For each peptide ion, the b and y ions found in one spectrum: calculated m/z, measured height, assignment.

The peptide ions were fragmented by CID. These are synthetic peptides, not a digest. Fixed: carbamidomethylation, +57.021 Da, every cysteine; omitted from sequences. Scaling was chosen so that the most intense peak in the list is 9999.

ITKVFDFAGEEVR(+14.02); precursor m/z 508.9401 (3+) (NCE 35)
189.135 400 y1
215.139 600 b2
273.648 300 y4²⁺
288.203 1000 y2
302.158 1400 y5²⁺
337.677 1800 y6²⁺
343.234 200 b3
352.703 200 b6²⁺
411.211 900 y7²⁺
417.246 3899 y3
426.237 1200 b7²⁺
442.302 500 b4
461.755 6498 b8²⁺
468.725 500 y8²⁺
490.266 7099 b9²⁺
542.259 400 y9²⁺
546.288 1899 y4
554.787 1800 b10²⁺
589.371 500 b5
591.793 300 y10²⁺
603.310 9999 y5
619.309 900 b11²⁺
655.841 2600 y11²⁺
668.843 200 b12²⁺
674.347 1500 y6
704.398 700 b6
706.364 1500 y12²⁺
821.415 200 y7
851.466 1600 b7
922.503 1200 b8
979.525 200 b9

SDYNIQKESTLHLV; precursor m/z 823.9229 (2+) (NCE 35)
368.229 1400 y3
425.209 200 b7²⁺
463.769 500 y8²⁺
480.173 800 b4
481.313 400 y4
489.730 400 b8²⁺
582.361 600 y5
584.340 300 y10²⁺
593.257 1999 b5
640.312 600 b11²⁺
641.362 1100 y11²⁺
669.393 900 y6
708.841 4499 b12²⁺
721.315 500 b6
722.893 5400 y12²⁺
765.383 9999 b13²⁺
780.407 1100 y13²⁺
798.436 600 y7
849.410 300 b7
926.531 700 y8
978.453 800 b8
1054.589 1899 y9
1065.485 400 b9
1167.673 500 y10
1279.616 3300 b11
1281.716 400 y11
1416.675 400 b12

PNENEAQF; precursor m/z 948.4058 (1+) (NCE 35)
294.145 500 y2
341.146 2199 b3
455.188 2300 b4
584.231 5600 b5
608.267 400 y5
655.268 5698 b6
737.310 300 y6
783.327 9999 b7
851.353 300 y7

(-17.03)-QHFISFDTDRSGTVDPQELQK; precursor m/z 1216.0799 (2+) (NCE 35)
388.255 200 y3
396.167 500 b3
509.251 400 b4
517.298 300 y4
596.283 800 b5
742.409 8300 y6
743.351 3200 b6
845.379 200 b15²⁺
857.436 700 y7
858.378 1000 b7
956.505 200 y8
957.935 100 b17²⁺
959.426 100 b8
961.958 300 y17²⁺
1018.500 200 y18²⁺
1022.456 500 b18²⁺
1057.552 200 y9
1074.453 800 b9
1078.998 400 b19²⁺
1092.034 300 y19²⁺
1114.574 200 y10
1143.027 300 b20²⁺
1160.564 100 y20²⁺
1201.606 200 y11
1230.554 300 b10
1317.586 200 b11
1357.707 1200 y12
1374.607 200 b12
1472.734 100 y13
1475.655 200 b13
1573.782 900 y14
1574.723 1800 b14
1688.809 200 y15
1689.750 9999 b15
1786.803 100 b16
1914.862 100 b17
1922.909 100 y17

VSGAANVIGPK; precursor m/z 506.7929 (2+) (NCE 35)
147.113 222 y1
187.108 1555 b2
244.129 1000 b3
257.173 111 y5²⁺
301.187 2888 y3
314.195 111 y6²⁺
315.166 1444 b4
349.713 333 y7²⁺
385.232 222 y8²⁺
386.203 1111 b5
413.743 1444 y9²⁺
414.271 1666 y4
457.259 3444 y10²⁺
513.340 555 y5
599.315 444 b7
627.382 3444 y6
698.420 5444 y7
712.399 1555 b8
769.420 2221 b9
826.478 9999 y9
866.473 111 b10
913.510 2110 y10

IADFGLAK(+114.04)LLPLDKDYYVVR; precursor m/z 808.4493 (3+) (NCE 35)
300.155 700 b3
373.256 200 y3
447.224 200 b4
471.756 500 y7²⁺
504.245 600 b5
529.269 400 y8²⁺
536.319 400 y4
578.840 100 b10²⁺
585.811 100 y9²⁺
617.329 500 b6
634.338 9999 y10²⁺
683.908 100 b12²⁺
688.366 400 b7
690.880 1000 y11²⁺
699.382 1000 y5
741.422 600 b13²⁺
747.422 3999 y12²⁺
814.409 600 y6
862.983 400 b15²⁺
868.491 2800 y13²⁺
904.009 3200 y14²⁺
930.504 500 b8
942.504 400 y7
944.514 200 b16²⁺
960.551 1100 y15²⁺
989.062 2900 y16²⁺
1026.046 200 b17²⁺
1043.588 800 b9
1057.531 400 y8
1062.596 4199 y17²⁺
1075.580 200 b18²⁺
1125.115 100 b19²⁺
1155.628 2199 y19²⁺
1156.672 2800 b10
1170.615 200 y9
1267.668 1000 y10
1380.752 100 y11
1481.836 100 b13

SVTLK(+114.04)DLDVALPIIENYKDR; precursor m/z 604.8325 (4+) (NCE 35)
187.108 200 b2
288.155 200 b3
383.208 1000 y9³⁺
401.239 100 b4
418.241 200 y3
420.903 300 y10³⁺
436.248 100 b7²⁺
444.582 100 y11³⁺
469.241 200 y7²⁺
477.605 300 y12³⁺
493.761 400 b8²⁺
515.947 100 y13³⁺
525.783 200 y8²⁺
543.295 700 b9²⁺
553.642 100 y14³⁺
574.309 5600 y9²⁺
578.814 1200 b10²⁺
581.304 100 y4
591.984 100 y15³⁺
630.851 600 y10²⁺
635.356 1000 b11²⁺
643.377 200 b5
666.370 3100 y11²⁺
672.697 1000 y16³⁺
710.392 700 y17³⁺
715.904 600 y12²⁺
740.424 100 b13²⁺
744.074 9999 y18³⁺
758.404 200 b6
773.417 1000 y13²⁺
777.097 200 y19³⁺
824.390 100 y6
871.488 100 b7
887.473 100 y15²⁺
986.515 200 b8
1156.621 200 b10

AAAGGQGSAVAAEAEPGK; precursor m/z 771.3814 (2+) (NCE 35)
271.140 100 b4
301.187 7797 y3
328.162 300 b5
430.230 1500 y4
456.220 1200 b6
501.267 2199 y5
513.242 300 b7
600.274 500 b8
607.804 300 y13²⁺
630.309 2400 y6
636.315 700 y14²⁺
664.826 2300 y15²⁺
671.311 1500 b9
700.344 3899 y16²⁺
701.346 3601 y7
735.863 900 y17²⁺
841.416 1400 b11
871.452 5698 y9
912.453 1200 b12
942.489 2800 y10
1029.521 2600 y11
1041.496 1899 b13
1086.543 6601 y12
1112.533 1700 b14
1214.601 900 y13
1241.576 9999 b15
1271.623 700 y14
1328.644 500 y15
1395.650 200 b17

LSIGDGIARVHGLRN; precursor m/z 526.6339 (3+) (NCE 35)
201.123 1000 b2
298.667 200 y5²⁺
371.229 200 b4
426.252 600 y7²⁺
442.253 300 b9²⁺
459.267 800 y4
461.770 1400 y8²⁺
486.256 1000 b5
491.788 600 b10²⁺
518.312 600 y9²⁺
546.823 4699 y10²⁺
560.317 400 b11²⁺
588.828 500 b12²⁺
596.326 700 y5
604.336 3798 y11²⁺
632.847 9999 y12²⁺
645.370 600 b13²⁺
656.361 200 b7
689.389 9301 y13²⁺
695.395 400 y6
723.420 1000 b14²⁺
732.905 5297 y14²⁺

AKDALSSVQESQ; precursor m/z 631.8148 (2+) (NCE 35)
200.139 328 b2
234.108 1968 y2
293.663 1639 b6²⁺
315.166 655 b3
363.151 984 y3
386.203 1311 b4
386.714 492 b8²⁺
450.743 164 b9²⁺
491.210 6557 y4
499.287 9999 b5
515.264 655 b10²⁺
558.780 3606 b11²⁺
586.320 6230 b6
590.278 2951 y5
596.296 2788 y11²⁺
673.352 1803 b7
677.310 4426 y6
764.342 9672 y7
772.420 8197 b8
877.426 2131 y8
900.479 4589 b9
948.463 328 y9
1029.521 6391 b10
1063.490 1639 y10
1116.553 6064 b11

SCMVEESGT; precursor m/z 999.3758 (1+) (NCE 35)
379.110 1100 b3
478.179 2300 b4
522.204 400 y5
607.221 5000 b5
621.273 600 y6
736.264 9799 b6
823.296 9999 b7
880.318 8998 b8

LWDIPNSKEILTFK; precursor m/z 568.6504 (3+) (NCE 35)
300.171 400 b2
395.229 200 y3
415.198 400 b3
477.756 100 b8²⁺
508.313 300 y4
528.282 300 b4
540.308 300 y9²⁺
542.277 9999 b9²⁺
588.835 2400 y10²⁺
621.397 200 y5
645.377 500 y11²⁺
702.890 1600 y12²⁺
739.377 900 b6
750.440 300 y6
795.930 600 y13²⁺